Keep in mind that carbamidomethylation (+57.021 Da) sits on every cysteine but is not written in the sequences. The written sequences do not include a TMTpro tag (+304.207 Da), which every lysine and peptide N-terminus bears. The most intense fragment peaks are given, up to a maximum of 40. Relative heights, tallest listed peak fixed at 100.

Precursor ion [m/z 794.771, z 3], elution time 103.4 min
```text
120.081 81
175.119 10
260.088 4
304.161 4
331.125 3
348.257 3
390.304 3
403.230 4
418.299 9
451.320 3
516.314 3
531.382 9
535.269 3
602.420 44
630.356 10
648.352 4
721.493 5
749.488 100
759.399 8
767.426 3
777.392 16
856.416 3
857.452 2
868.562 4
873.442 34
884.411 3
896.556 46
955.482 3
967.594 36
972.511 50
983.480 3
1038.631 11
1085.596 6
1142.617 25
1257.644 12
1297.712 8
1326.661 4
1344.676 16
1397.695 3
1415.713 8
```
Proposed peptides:
* ILAFFAASDGIVNENLVER | almost certain, 99%
Modifications: only the fixed ones; Formula: C102[13C]7H173N25[15N]2O32; Theoretical neutral mass: 2381.2916 Da; Share of listed intensity explained: 93%; Backbone bonds with an ion: 18 of 18; Taxon: Rattus norvegicus; Precursor neutral mass: 2381.291 Da; Specificity: one end was not made by the enzyme
Peak labels: 120.081 = Imm-F, 175.119 = y1, 260.088 = internal SDG, 304.161 = y2, 331.125 = internal ASDG, 390.304 = a1, 403.230 = y3, 418.299 = b1, 516.314 = y4, 531.382 = b2, 602.420 = b3, 630.356 = y5, 721.493 = a4, 749.488 = b4, 759.399 = y6, 856.416 = y7-NH3, 868.562 = a5, 873.442 = y7, 896.556 = b5, 955.482 = y8-NH3, 967.594 = b6, 972.511 = y8, 1038.631 = b7, 1085.596 = y9, 1142.617 = y10, 1257.644 = y11, 1297.712 = b10, 1326.661 = y12-H2O, 1344.676 = y12, 1397.695 = y13-H2O, 1415.713 = y13

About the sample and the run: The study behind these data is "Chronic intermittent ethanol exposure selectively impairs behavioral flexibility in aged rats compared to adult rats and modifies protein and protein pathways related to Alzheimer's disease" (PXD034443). The sample under study is from Rattus norvegicus. Conditions of this sample: material: hippocampus; time: aged (70 weeks old at start); tmt mix: ethanol gavage and water gavage rats; fraction: 5. Cleaved with trypsin. Instrument of acquisition: Q Exactive HF.